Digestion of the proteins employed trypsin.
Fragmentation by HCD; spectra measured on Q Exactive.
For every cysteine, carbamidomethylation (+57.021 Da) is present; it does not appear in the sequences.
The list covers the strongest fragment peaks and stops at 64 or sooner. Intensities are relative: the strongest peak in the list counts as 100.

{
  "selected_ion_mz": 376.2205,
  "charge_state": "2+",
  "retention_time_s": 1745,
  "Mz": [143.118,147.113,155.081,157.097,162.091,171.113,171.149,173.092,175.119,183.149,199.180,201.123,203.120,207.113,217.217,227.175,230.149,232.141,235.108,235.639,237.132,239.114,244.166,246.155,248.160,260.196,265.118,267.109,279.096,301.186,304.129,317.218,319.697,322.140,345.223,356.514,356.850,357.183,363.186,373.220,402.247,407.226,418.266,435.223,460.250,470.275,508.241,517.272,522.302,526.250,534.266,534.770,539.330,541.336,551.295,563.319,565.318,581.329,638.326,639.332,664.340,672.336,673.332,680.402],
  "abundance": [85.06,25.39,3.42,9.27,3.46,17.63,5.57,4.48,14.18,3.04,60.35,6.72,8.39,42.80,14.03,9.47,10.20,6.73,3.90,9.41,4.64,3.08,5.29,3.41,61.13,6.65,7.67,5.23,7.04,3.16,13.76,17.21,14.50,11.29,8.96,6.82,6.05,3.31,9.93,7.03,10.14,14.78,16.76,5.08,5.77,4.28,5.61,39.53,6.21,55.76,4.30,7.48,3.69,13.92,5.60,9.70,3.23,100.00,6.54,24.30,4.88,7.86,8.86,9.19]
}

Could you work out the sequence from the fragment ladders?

The neutral mass is 750.426 Da for the 2+ precursor at m/z 376.2205.

y-ion series, C-terminus onward, starting at 19.018 (water plus a proton):
y1 147.113: +128.095 = K
y2 260.196: +113.083 = L/I
y3 317.218: +57.022 = G
y4 418.266: +101.048 = T
y5 581.329: +163.063 = Y
y6 680.402: +99.073 = V
Gap from the last y ion to MH+: 71.03 = A

For the b series, read from the N-terminus and start from a proton (1.007):
b2 171.113: +170.106 = maybe A + V, or G + L/I; order not shown
b4 435.223: +264.110 = maybe T + Y; order not shown
Between the last b ion and the whole peptide (MH+ - H2O): 298.20 = residues left unassigned

matched_peptide = AVYTGIK; calculated_mass = 750.428 Da. These steps cannot tell L from I.

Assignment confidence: firm, 99%
Peak identities: 143.118: a2, 147.113: y1, 171.113: b2, 201.123: y4-17(2+), 260.196: y2, 304.129: int. YTG-18, 317.218: y3, 322.140: int. YTG, 407.226: a4, 418.266: y4, 435.223: b4, 563.319: y5-18, 581.329: y5, 680.402: y6